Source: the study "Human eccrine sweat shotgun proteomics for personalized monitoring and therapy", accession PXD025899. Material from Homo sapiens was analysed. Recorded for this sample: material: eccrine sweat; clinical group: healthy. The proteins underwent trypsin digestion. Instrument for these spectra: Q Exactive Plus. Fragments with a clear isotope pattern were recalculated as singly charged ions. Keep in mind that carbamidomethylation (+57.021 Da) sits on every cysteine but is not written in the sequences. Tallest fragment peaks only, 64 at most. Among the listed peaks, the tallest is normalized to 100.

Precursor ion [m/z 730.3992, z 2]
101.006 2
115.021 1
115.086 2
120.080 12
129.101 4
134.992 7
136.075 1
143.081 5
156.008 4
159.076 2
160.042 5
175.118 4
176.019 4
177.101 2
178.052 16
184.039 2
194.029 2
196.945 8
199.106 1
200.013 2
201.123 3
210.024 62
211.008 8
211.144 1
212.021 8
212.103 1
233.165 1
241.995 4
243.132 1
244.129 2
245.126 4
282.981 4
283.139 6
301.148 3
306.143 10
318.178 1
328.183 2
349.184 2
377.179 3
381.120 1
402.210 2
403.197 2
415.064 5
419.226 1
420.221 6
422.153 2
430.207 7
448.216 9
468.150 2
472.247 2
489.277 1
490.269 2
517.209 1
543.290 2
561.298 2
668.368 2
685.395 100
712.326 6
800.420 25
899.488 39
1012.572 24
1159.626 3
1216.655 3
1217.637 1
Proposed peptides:
- AATGFIVDPVSNLR - 99%
PTMs: none
Molecular formula: C65H106N18O20
Monoisotopic mass: 1458.7831 Da
Precursor mass error: +0.5 ppm
Protein: Desmoplakin (DSP, P15924)
Location: 2296-2309
Species: Homo sapiens
Peptide ends: one end was not made by the enzyme
Stretches of unproven order: P9-V10, S11-L13
Peaks accounted for:
* 175.118 = y1
* 489.277 = y4
* 685.395 = y6
* 800.420 = y7
* 899.488 = y8
* 1012.572 = y9
* 1216.655 = y11
* 143.081 = b2
* 244.129 = b3
* 301.148 = b4
* 448.216 = b5
* 561.298 = b6
* 472.247 = y4-17
* 668.368 = y6-17
* 283.139 = b4-18
* 430.207 = b5-18
* 543.290 = b6-18
* 115.086 = a2
* 420.221 = a5
* 159.076 = internal TG
* 306.143 = internal TGF
* 318.178 = internal GFI
* 328.183 = internal IVD
* 377.179 = internal ATGF
* 419.226 = internal TGFI
* 120.080 = imm. F